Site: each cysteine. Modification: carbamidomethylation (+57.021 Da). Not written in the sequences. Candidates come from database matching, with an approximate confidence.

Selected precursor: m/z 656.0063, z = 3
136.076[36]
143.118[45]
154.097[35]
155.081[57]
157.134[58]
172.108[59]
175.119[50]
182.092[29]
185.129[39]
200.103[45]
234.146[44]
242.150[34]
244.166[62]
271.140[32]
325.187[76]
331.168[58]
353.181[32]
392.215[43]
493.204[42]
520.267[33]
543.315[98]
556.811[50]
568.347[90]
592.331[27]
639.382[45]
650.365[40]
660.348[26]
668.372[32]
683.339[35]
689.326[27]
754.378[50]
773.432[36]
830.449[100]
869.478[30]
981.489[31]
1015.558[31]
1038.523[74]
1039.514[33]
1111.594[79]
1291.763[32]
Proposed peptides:
* QAAVLGAGIM(ox)GGGIAYQSASK: confident
Precursor mass error: -1.0 ppm
Bond coverage: 10 of 20
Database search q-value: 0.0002
Measured neutral mass: 1964.997 Da
Stretches of unproven order: Q1-A2, V4-G8, I9-M10, G12-I14, S18-A19, S20-K21
Labelled peaks: 136.076 (Y immonium); 172.108 (a2); 182.092 (b2-H2O); 200.103 (b2); 234.146 (y2); 242.150 (AAV internal); 271.140 (b3); 353.181 (b4-NH3); 392.215 (y4); 520.267 (y5); 650.365 (b8-H2O); 668.372 (b8); 683.339 (y6); 754.378 (y7); 981.489 (y10); 1038.523 (y11)

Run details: Cleaved with trypsin. The instrument was Q Exactive, and the fragmentation method was HCD.